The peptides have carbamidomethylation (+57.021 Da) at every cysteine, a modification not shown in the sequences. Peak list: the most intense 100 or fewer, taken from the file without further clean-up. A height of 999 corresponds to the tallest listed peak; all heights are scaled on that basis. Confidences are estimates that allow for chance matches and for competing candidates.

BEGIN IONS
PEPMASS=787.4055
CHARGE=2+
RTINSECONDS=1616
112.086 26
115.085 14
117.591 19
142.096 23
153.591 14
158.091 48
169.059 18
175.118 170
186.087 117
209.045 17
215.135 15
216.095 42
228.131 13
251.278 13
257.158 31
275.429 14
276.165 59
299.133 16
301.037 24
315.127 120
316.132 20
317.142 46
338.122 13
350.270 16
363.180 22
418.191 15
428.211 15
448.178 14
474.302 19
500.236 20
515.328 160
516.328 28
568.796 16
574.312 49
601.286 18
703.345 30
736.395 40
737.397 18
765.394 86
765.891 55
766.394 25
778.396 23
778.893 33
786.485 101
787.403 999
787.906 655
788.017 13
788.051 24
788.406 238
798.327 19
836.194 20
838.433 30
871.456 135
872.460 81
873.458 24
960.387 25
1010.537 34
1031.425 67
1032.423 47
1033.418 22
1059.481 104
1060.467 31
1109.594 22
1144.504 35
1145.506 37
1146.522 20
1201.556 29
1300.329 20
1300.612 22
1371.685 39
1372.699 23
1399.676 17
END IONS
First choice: TNTMVRPGSDAAVVR
Probability: 0.99
PTMs: none
Elemental formula: C64H112N22O22S
Calculated mass: 1572.8042 Da
Mass error: -4.9 ppm
Share of listed intensity explained: 69%
Protein: Phosphoribosylformylglycinamidine synthase subunit PurL (purL, A0A0K2G9U4)
Protein positions: 427-441
Species: Nitrospira moscoviensis
Precursor neutral mass: 1572.796 Da
Order not fixed by the main ion series: T1-N2, V5-R6, P7-D10
Fragment matches:
175.118  y1
515.328  y5
871.456  y9
216.095  b2
317.142  b3
448.178  b4
703.345  b6
1059.481  b10
1201.556  b12
601.286  b12^2
1300.612  b13
1399.676  b14
158.091  y1-17
257.158  y2-17
1010.537  y10-17
1109.594  y11-17
299.133  b3-18
1371.685  a14
778.396  parent-18^2
778.893  parent-17^2
787.403  parent^2
112.086  immonium R-17
516.328  y5 13C
787.906  parent^2 13C
788.406  parent^2 13C2
872.460  y9 13C
873.458  y9 13C2
1372.699  a14 13C
Apparently also in the isolation window: NAEIIAYCHHGMR [z=2] - b2 186.087, b3 315.127, y3 363.180, b4 428.211, y4 500.236, y7 960.387, y8 1031.425, y9 1144.504

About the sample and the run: The sample originates from Nitrospira moscoviensis. Experimental condition: run type: fraction series; strain: M-1; genome: NZ_CP011801.1; material: cells; medium: NOB mineral salts medium with nitrite; setting: membrane bioreactor, steady state; extract: soluble protein fraction, high pH reversed-phase fractionated; fraction: high pH fraction 3. Protein cleavage by trypsin. Measurements were performed with Q Exactive as the instrument.